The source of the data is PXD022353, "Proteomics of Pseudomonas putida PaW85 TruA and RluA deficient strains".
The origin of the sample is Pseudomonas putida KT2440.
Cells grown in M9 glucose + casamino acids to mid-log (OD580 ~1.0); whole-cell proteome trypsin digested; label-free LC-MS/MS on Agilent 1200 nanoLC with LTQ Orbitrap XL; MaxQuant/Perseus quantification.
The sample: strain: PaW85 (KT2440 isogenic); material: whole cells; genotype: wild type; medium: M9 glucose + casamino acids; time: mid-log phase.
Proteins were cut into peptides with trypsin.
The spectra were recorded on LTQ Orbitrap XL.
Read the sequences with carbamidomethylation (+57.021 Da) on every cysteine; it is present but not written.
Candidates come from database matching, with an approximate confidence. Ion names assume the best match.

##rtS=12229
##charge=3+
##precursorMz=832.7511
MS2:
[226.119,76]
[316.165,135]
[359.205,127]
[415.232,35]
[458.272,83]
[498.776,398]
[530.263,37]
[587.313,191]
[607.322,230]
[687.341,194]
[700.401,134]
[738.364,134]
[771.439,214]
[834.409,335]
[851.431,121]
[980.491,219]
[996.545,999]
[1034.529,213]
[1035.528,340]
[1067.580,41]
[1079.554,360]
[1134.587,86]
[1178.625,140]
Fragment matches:
| m/z | ion |
|---|---|
| 359.205 | y3 |
| 458.272 | y4 |
| 587.313 | y5 |
| 700.401 | y6 |
| 771.439 | y7 |
| 996.545 | y9 |
| 498.776 | y9^2 |
| 1067.580 | y10 |
| 1178.625 | y11-NH3 |
| 530.263 | b5-H2O |
| 226.119 | internal PQ |
Proposed sequence: GLTFEEVTFYGGQAPQALEVSPR [fairly high, 90%]
Modified residues: none
Calculated monoisotopic mass: 2495.2333 Da
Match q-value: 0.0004
Protein match: Glutathione S-transferase (PP_0183, Q88RE7)
Location: 24-46
Observed mass: 2495.231 Da
Stretches of unproven order: G1-Q13, P15-Q16, S21-R23